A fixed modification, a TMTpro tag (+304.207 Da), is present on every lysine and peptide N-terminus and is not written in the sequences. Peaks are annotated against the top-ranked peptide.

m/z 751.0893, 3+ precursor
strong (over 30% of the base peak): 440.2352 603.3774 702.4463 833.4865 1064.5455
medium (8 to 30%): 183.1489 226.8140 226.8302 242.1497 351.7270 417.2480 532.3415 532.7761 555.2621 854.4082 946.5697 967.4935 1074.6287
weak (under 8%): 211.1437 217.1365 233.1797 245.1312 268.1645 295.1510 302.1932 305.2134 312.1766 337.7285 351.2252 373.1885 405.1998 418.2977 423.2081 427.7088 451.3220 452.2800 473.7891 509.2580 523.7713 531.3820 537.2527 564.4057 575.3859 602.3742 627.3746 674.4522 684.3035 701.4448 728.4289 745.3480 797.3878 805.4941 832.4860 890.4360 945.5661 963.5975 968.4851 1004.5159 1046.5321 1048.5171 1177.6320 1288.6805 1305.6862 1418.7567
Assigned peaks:
312.18  y2 +HR
440.24  y3 +Q
555.26  y4 +D
684.30  y5 +E
797.39  y6 +L
854.41  y7 +G
427.71  y7++
967.49  y8 +I
1064.55  y9 +P
532.78  y9++
1177.63  y10 +I
1305.69  y11 +Q
418.30  b1 +L
532.34  b2 +N
603.38  b3 +A
702.45  b4 +V
833.49  b5 +M
946.57  b6 +I
1074.63  b7 +Q
295.15  y2-NH3
423.21  y3-NH3
537.25  y4-H2O
1046.53  y9-H2O
523.77  y9-H2O++
575.39  a3
674.45  a4
805.49  a5
183.15  int IP-CO
211.14  int IP
217.14  int MI-CO
242.15  int IQ
245.13  int MI
268.16  int PIG
373.19  int MIQ
305.21  intact tag
Sequence: LNAVMIQIPIGLEDQHR
Probability correct: 0.99
Theoretical neutral mass: 2250.2479 Da | Precursor error: -0.8 ppm | Share of listed intensity explained: 82% | Backbone bonds with an ion: 15 of 16 | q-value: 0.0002 | Neutral mass: 2250.246 Da

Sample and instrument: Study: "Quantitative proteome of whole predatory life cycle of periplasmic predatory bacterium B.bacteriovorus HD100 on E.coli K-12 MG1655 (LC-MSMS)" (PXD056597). Derived from Bdellovibrio bacteriovorus HD100. Conditions of this sample: strain: HD100 and K-12 MG1655; material: cell pellet; genotype: wild type; medium: Ca/HEPES buffer. Digestion protease: trypsin. Measured on Orbitrap Fusion Lumos.